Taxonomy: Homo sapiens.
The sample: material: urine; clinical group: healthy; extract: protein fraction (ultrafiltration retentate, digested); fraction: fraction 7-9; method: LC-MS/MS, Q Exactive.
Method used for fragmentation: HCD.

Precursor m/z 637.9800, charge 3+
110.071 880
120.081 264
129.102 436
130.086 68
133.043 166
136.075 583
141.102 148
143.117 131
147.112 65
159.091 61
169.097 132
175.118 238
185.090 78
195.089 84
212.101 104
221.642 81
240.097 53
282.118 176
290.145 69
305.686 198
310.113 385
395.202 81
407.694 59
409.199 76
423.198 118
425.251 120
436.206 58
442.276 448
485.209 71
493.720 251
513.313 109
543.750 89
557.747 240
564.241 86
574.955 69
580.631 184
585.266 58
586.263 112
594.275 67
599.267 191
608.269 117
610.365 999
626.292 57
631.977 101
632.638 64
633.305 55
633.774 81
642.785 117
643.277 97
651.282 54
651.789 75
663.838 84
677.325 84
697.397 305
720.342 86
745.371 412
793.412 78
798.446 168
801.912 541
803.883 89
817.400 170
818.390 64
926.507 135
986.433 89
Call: N(+0.98)GHLYREDQTSPAPGLR (0.99)
Mods: deamidation on N1; Chemical formula: C81H126N26O28; Mass error: -2.8 ppm; Share of listed intensity explained: 76%; Protein match: Phosphoinositide-3-kinase-interacting protein 1 (PIK3IP1, Q96FE7); Neutral mass: 1910.918 Da
Fragment matches: 110.071 Imm-H, 136.075 Imm-Y, 141.102 internal-PA-CO, 169.097 internal-PA, 175.118 y1, 185.090 internal-SP, 195.089 internal-GH, 212.101 b4 2+, 221.642 y4 2+, 282.118 a3, 305.686 y6 2+, 310.113 b3, 395.202 a4, 423.198 b4, 425.251 y4-NH3, 436.206 b7 2+, 442.276 y4, 485.209 b8-NH3 2+, 493.720 b8 2+, 513.313 y5, 557.747 b9 2+, 564.241 internal-YRED, 580.631 y15 3+, 586.263 b5, 599.267 b10-H2O 2+, 608.269 b10 2+, 610.365 y6, 631.977 p-H2O 3+, 642.785 b11-H2O 2+, 643.277 b11-NH3 2+, 651.789 b11 2+, 663.838 y12 2+, 697.397 y7, 745.371 y13 2+, 798.446 y8, 801.912 y14 2+, 926.507 y9, 986.433 b8